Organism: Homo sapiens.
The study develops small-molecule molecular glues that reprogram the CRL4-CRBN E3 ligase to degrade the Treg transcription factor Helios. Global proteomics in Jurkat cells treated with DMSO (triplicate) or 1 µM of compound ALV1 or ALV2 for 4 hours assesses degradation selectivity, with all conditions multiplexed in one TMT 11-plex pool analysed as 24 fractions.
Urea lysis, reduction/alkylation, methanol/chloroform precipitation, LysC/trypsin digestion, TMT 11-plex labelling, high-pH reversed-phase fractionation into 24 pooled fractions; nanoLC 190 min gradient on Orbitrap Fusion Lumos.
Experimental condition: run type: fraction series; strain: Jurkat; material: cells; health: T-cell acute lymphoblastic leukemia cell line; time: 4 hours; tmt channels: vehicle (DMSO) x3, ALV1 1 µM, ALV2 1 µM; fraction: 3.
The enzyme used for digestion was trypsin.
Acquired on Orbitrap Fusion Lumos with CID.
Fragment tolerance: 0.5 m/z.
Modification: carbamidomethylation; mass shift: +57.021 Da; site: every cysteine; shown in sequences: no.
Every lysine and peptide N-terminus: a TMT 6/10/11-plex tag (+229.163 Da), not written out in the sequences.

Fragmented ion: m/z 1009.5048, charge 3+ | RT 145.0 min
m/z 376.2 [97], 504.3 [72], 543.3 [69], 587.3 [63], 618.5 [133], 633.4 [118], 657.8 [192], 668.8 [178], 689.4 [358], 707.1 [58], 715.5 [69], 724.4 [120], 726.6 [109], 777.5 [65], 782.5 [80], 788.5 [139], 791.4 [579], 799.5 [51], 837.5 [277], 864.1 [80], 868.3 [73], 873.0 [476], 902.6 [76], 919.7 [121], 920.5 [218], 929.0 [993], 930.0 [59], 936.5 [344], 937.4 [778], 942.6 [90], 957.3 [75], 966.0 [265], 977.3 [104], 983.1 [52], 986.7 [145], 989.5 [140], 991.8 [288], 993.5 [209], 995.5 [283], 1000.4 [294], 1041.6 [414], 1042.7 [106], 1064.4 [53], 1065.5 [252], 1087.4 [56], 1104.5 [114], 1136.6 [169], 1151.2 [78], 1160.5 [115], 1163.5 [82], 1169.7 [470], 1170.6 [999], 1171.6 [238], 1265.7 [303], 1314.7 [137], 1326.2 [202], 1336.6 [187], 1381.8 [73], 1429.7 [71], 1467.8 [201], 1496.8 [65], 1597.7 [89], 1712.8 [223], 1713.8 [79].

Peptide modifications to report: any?
No, there is none to report.

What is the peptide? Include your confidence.
* YSFVSEVEPNDTDPLDSNVANQK - 0.99

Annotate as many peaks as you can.
376.2: y1, 504.3: y2, 618.5: y3, 657.8: y10(2+), 689.4: y4, 715.5: y11(2+), 726.6: b4, 788.5: y5, 799.5: b12(2+), 902.6: y6, 920.5: y15-NH3(2+) or y15-H2O(2+), 929.0: y15(2+), 942.6: b6, 989.5: y7, 993.5: y16(2+), 1041.6: b7, 1042.7: b7 M+1, 1087.4: y8-NH3, 1104.5: y8, 1151.2: y19(2+), 1160.5: b19-H2O(2+), 1169.7: b19(2+), 1170.6: b8, 1171.6: b8 M+1, 1314.7: y10, 1326.2: b22(2+), 1381.8: b10, 1429.7: y11, 1496.8: b11, 1597.7: b12, 1712.8: b13, 1713.8: b13 M+1

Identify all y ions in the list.
y1, y2, y3, y4, y5, y6, y7, y8, y10, y11, y15, y16 and y19.

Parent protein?
Breast cancer type 2 susceptibility protein (BRCA2, P51587), residues 352 to 374.